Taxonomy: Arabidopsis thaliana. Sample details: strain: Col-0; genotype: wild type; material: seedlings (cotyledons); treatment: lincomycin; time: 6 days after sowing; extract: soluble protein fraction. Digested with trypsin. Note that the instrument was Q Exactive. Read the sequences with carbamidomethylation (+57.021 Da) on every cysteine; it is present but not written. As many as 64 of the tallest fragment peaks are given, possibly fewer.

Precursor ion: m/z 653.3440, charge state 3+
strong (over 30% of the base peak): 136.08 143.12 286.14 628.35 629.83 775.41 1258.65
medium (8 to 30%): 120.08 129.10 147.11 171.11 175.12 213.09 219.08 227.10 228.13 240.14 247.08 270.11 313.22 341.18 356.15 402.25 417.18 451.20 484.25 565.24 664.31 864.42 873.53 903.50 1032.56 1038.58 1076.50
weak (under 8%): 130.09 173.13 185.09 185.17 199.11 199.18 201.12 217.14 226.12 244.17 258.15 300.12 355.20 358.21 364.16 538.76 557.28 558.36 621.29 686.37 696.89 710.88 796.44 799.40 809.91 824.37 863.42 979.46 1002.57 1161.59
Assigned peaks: immonium F = 120.08 | a2 = 143.12 | b2 = 171.11 | y1 = 175.12 | internal-PE-CO = 199.11 | internal-DM-CO = 219.08 | internal-PE = 227.10 | b3 = 228.13 | internal-EK-H2O = 240.14 | internal-DM = 247.08 | internal-EK = 258.15 | internal-GID = 286.14 | internal-PEE = 356.15 | y3 = 402.25 | internal-GIDM = 417.18 | internal-PEEK = 484.25 | y5 = 628.35 | y10++ = 629.83 | y11++ = 686.37 | y6 = 775.41 | y7 = 903.50 | y8 = 1032.56 | y9 = 1161.59 | y10 = 1258.65
Match: GIGIDMIPEEKFPELNR - very strong
Mods: none
Chemical formula: C87H140N22O27S
Calculated monoisotopic mass: 1956.9979 Da
Neutral mass: 1957.010 Da
Residues whose order the peaks leave open: G1-I2, I4-M6, P13-E14, L15-N16